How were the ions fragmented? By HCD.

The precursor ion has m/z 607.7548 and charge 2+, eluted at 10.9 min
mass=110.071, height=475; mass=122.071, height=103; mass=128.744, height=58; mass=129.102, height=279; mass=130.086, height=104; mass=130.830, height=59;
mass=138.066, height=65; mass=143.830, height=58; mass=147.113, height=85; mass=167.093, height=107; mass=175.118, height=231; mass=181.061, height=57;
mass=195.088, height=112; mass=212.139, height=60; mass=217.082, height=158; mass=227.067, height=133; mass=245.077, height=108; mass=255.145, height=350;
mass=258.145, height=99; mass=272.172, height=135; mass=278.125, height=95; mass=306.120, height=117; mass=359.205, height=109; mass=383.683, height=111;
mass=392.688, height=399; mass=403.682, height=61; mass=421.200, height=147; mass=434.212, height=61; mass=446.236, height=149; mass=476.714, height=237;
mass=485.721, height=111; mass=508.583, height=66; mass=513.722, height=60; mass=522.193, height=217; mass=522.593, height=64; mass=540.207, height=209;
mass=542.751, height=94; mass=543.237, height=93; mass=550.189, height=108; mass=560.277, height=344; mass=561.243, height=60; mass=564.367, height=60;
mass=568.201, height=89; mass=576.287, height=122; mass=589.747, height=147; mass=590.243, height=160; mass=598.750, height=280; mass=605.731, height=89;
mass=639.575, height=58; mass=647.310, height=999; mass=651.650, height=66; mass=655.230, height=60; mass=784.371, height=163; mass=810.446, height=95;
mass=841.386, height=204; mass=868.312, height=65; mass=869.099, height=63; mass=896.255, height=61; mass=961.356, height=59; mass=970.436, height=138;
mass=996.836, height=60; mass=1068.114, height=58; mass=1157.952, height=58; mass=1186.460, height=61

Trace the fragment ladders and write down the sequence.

At charge 2+, a precursor m/z of 607.7548 gives a neutral mass of 1213.495 Da.

Stepping through the y ions from the C-terminus, beginning from water plus a proton (19.018):
y1 175.118: +156.100 = R
y2 272.172: +97.054 = P
y3 359.205: +87.033 = S
y4 446.236: +87.031 = S
y5 560.277: +114.041 = N
y6 647.310: +87.033 = S
y7 784.371: +137.061 = H
y8 841.386: +57.015 = G
y9 970.436: +129.050 = E
Final y -> MH+: 244.07 = perhaps D + E (order unknown)

b ladder, starting at 1.007 for a proton, read from the N-terminus:
b2 245.077: +244.070 = perhaps D + E, or M(+15.99) + P (order unknown)
b ion 568.201: +323.124 = perhaps H + W (order unknown)
b ion 655.230: +87.029 = S

Result: <gap 244.070>EGHSNSSPR, incomplete where a mass is shown.

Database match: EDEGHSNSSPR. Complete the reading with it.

- ED: calculated 244.070, observed 244.070
The peptide's calculated mass is 1213.496 Da.

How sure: high, 99%
Peak identities: immonium H (110.071) | int(GH-28) (167.093) | y1 (175.118) | int(GH) (195.088) | a2 (217.082) | b2-18 (227.067) | b2 (245.077) | y2-17 (255.145) | y2 (272.172) | y3 (359.205) | y7-18^2+ (383.683) | y7^2+ (392.688) | y8^2+ (421.200) | y4 (446.236) | y9-18^2+ (476.714) | y9^2+ (485.721) | a5 (540.207) | y10^2+ (543.237) | b5-18 (550.189) | y5 (560.277) | b5 (568.201) | parent-18^2+ (598.750) | y6 (647.310) | b6 (655.230) | y7 (784.371) | y8 (841.386) | y9 (970.436)